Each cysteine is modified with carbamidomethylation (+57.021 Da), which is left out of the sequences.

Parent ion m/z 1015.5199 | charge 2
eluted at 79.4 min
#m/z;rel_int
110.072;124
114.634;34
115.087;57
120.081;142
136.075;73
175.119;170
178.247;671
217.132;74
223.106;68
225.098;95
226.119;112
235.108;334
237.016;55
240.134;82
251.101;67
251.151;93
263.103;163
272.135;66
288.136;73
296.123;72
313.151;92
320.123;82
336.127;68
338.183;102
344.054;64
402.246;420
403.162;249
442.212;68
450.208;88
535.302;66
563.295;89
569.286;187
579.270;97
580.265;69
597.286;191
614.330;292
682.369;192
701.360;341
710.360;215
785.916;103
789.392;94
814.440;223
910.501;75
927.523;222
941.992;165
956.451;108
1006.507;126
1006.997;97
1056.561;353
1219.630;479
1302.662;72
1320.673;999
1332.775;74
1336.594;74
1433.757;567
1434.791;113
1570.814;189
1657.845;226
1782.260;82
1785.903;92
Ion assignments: 175.119 is y1, 402.246 is y3, 614.330 is y5, 701.360 is y6, 814.440 is y7, 927.523 is y8, 1056.561 is y9, 1219.630 is y10, 1320.673 is y11, 1433.757 is y12, 1570.814 is y13, 785.916 is y13 2+, 1657.845 is y14, 1785.903 is y15, 941.992 is y16 2+, 597.286 is b5, 710.360 is b6, 272.135 is y2-NH3, 910.501 is y8-NH3, 1302.662 is y11-H2O, 442.212 is b4-H2O, 579.270 is b5-H2O, 956.451 is b8-H2O, 217.132 is a2, 569.286 is a5, 682.369 is a6, 1006.507 is precursor-H2O 2+, 1006.997 is precursor-NH3 2+, 225.098 is int SH, 226.119 is int PQ, 251.151 is int HL, 313.151 is int PQS, 338.183 is int SHL, 450.208 is int PQSH, 563.295 is int PQSHL, 110.072 is imm H, 120.081 is imm F, 136.075 is imm Y
Call: FPQSHLTYELLSPDLNR
Probability correct: 99%
Molecular formula: C92H140N24O28
Monoisotopic mass: 2029.0269 Da
Mass error: -0.8 ppm
Bonds covered: 14 of 16
Stretches of unproven order: P13-D14, L15-N16

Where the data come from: Sample source (organism): Moorella thermoacetica ATCC 39073. Sample conditions: strain: ATCC 39073. Digestion: trypsin. Which instrument and fragmentation? Orbitrap Fusion Lumos and HCD.